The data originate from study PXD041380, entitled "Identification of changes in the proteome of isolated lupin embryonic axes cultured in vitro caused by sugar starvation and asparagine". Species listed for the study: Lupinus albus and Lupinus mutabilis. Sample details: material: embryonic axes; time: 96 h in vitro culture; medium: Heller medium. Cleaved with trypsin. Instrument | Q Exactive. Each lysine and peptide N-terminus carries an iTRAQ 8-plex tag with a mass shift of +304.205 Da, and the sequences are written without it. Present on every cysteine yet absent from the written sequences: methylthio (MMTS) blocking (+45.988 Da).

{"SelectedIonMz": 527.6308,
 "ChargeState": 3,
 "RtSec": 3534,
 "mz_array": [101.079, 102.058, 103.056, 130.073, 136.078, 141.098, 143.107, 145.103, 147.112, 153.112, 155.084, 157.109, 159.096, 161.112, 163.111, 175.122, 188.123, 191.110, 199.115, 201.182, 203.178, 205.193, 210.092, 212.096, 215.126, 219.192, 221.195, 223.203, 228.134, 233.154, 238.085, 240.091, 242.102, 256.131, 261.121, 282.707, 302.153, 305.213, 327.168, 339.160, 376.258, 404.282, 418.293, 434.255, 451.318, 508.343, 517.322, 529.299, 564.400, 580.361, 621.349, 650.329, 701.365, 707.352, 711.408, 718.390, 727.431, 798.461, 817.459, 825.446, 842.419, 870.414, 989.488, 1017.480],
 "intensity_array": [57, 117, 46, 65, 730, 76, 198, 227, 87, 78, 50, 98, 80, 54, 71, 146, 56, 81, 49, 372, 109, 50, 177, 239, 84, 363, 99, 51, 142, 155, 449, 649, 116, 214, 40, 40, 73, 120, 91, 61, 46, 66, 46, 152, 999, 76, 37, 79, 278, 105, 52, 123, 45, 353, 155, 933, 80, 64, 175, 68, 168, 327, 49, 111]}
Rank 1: ETDGYFIK
Estimated confidence: 98%
Runners-up: nothing close
Modified residues: only the fixed ones
Precursor error: -0.1 ppm
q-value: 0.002
Measured neutral mass: 1579.871 Da
Identified fragments:
136.078,imm Y
282.707,y2^2+
305.213,tag ion
434.255,b1
451.318,y1
564.400,y2
650.329,b3
707.352,b4
842.419,a5
870.414,b5
989.488,a6
1017.480,b6